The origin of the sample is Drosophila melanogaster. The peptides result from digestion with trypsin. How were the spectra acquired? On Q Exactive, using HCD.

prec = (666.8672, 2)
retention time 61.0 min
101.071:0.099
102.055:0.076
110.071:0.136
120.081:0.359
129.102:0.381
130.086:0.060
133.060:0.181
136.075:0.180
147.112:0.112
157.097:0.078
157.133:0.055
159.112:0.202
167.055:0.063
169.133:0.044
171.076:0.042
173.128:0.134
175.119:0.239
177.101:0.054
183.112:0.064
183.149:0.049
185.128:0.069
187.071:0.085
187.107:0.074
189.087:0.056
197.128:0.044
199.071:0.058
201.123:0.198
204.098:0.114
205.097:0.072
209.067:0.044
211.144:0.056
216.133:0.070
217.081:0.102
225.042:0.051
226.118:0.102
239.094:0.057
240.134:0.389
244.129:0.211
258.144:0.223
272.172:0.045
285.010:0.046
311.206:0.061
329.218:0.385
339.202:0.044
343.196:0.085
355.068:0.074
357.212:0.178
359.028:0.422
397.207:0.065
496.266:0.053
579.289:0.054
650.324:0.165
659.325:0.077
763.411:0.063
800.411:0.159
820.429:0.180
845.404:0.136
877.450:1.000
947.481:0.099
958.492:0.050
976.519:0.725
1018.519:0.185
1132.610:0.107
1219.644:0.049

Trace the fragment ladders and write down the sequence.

Given a precursor m/z of 666.8672 and a charge of 2+, the neutral mass equals 1331.720 Da.

y series, read from the C-terminus, beginning at water plus a proton (19.018):
y1 175.119: +156.101 = R
y(n) 579.289: +404.170 = residues not identified by this step
y(n) 650.324: +71.035 = A
y(n) 763.411: +113.087 = L/I
y(n) 820.429: +57.018 = G
y(n) 877.450: +57.021 = G
y(n) 976.519: +99.069 = V
y(n) 1132.610: +156.091 = possibly R, or G + V
y(n) 1219.644: +87.034 = S
Interval from the last y ion to the full peptide (MH+): 113.08 = L/I

Beginning at a proton (1.007), read the b ions from the N-terminus:
b2 201.123: +200.116 = possibly L/I + S, or T + V
b3 258.144: +57.021 = G
b4 357.212: +99.068 = V

The steps fix LSGVVGGLA<404.170>R, where a mass stands for residues that they leave open. Read L as L or I.

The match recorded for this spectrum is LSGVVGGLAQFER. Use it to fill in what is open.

- QFE: calculated 404.170, observed 404.170
Calculated mass 1331.720 Da; observed 1331.720 Da.

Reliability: 99%
Peak assignments: 877.450 (y8), 976.519 (y9), 240.134 (b3-H2O), 329.218 (a4), 129.102 (internal GV-CO), 120.081 (imm(F)), 175.119 (y1), 258.144 (b3), 244.129 (internal SGV), 201.123 (b2), 820.429 (y7), 357.212 (b4), 650.324 (y5), 173.128 (a2), 1132.610 (y11), 226.118 (internal SGV-H2O), 101.071 (imm(Q)), 343.196 (internal SGVV), 157.097 (internal GV), 102.055 (imm(E)), 185.128 (internal LA), 183.112 (b2-H2O), 763.411 (y6), 157.133 (internal LA-CO), 579.289 (y4), 1219.644 (y12), 339.202 (b4-H2O)